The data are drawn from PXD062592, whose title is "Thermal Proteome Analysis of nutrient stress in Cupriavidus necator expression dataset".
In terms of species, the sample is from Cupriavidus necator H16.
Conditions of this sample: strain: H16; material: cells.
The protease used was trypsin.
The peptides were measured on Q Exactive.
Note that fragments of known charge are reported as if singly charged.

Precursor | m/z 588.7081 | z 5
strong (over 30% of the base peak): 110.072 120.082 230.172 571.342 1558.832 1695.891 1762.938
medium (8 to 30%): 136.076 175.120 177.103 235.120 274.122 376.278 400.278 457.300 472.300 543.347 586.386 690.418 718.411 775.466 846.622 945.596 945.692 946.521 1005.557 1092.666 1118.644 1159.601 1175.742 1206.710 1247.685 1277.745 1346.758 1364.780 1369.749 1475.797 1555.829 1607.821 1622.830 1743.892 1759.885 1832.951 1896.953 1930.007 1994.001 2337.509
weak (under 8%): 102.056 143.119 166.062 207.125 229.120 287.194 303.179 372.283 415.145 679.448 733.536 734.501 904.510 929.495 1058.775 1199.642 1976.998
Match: (tmt)-GIGNFLDPHHM(ox)EVELTEGEGK(tmt)R - 0.99
Mods: a TMT 6/10/11-plex tag on the N-terminus, oxidation on M11 and a TMT 6/10/11-plex tag on K21; Chemical formula: C122[13C]8H205N33[15N]2O40S; Calculated monoisotopic mass: 2938.5013 Da; Explained intensity: 59%; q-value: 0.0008; Protein: Dihydrolipoyl dehydrogenase (pdhL, Q0KBV8); Protein's organism: Cupriavidus necator; Neutral mass: 2938.504 Da; Residues whose order the peaks leave open: L6-D7, G18-K21
Assignments:
immonium E 102.056
immonium H 110.072
immonium F 120.082
y1 175.120
int. PH-28 207.125
int. LD 229.120
intact tag 230.172
int. PH 235.120
b1 287.194
a2 372.283
b2 400.278
b3 457.300
a4 543.347
b4 571.342
a5 690.418
b5 718.411
y5 775.466
y6 904.510
b7-17 929.495
b7 946.521
y7 1005.557
y8 1118.644
y9 1247.685
y10 1346.758
y11 1475.797
y12-64 1558.832
y12 1622.830
y13-64 1695.891
y13 1759.885
y14-64 1832.951
y14 1896.953
y15-64 1930.007
y15 1994.001